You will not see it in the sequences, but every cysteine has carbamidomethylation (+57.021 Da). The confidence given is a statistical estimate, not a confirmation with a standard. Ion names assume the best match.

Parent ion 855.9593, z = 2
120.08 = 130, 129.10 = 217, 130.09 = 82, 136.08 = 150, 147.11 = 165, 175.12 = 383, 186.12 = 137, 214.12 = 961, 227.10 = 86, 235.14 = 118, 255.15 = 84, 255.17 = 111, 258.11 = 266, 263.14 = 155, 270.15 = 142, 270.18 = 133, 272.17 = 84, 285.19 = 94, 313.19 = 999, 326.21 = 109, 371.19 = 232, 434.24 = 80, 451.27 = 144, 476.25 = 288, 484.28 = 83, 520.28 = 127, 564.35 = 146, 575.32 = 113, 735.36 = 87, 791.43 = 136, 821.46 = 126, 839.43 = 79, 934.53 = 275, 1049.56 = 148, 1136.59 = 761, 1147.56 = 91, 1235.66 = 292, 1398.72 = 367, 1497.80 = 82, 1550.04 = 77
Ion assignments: 175.12 (y1), 451.27 (y3), 564.35 (y4), 821.46 (y6), 934.53 (y7), 1049.56 (y8), 1136.59 (y9), 1235.66 (y10), 1398.72 (y11), 1497.80 (y12), 214.12 (b2), 313.19 (b3), 476.25 (b4), 575.32 (b5), 1147.56 (b10), 434.24 (y3-NH3), 186.12 (a2), 285.19 (a3), 235.14 (internal VY-CO), 258.11 (internal QE), 263.14 (internal VY), 371.19 (internal IQE), 484.28 (internal IQEL), 136.08 (immonium Y)
Possible sequences:
- (carb)-AVVYVSDIQELYIR, high
Molecular formula: C78H123N19O24; Theoretical neutral mass: 1709.8988 Da; Cleavages seen: 10 of 13; Source protein: Nuclear pore membrane glycoprotein 210 (NUP210, Q8TEM1); Taxon: Homo sapiens

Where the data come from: The sample is from Homo sapiens. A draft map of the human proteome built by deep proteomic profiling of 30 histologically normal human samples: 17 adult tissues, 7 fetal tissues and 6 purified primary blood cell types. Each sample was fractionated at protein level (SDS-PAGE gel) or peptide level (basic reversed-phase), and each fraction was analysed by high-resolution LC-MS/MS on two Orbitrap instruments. Recorded for this sample: clinical group: histologically normal; time: adult; material: CD4+ T cells; extract: basic reversed-phase peptide fractionation; method: basic reversed-phase fractionation, LTQ Orbitrap Elite; fraction: 20. Proteins were digested with trypsin. Fragmentation was done with HCD.